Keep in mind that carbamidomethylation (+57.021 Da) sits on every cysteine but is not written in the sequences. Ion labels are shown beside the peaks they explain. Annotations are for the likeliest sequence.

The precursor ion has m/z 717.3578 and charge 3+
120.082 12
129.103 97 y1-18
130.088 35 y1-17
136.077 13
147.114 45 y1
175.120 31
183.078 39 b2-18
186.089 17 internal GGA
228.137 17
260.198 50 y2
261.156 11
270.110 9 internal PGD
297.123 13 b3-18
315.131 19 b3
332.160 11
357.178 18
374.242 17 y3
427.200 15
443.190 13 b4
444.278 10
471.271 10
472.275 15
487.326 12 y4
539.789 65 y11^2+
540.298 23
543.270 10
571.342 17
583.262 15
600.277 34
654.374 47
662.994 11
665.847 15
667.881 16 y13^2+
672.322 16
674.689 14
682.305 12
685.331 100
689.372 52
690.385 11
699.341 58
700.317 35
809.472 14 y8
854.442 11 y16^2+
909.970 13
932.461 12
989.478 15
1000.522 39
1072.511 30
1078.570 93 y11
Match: (+42.01)-SANQEEDKKPGDGGAHINLK
Assignment confidence: 0.90
Error: +5.4 ppm
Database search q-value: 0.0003
Measured neutral mass: 2149.052 Da

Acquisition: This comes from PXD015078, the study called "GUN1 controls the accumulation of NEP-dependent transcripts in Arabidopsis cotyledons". The sample was obtained from Arabidopsis thaliana. Sample conditions: strain: Col-0; genotype: wild type; material: seedlings (cotyledons); treatment: lincomycin; time: 6 days after sowing; extract: soluble protein fraction. The proteins were cleaved with trypsin. Source instrument: Q Exactive.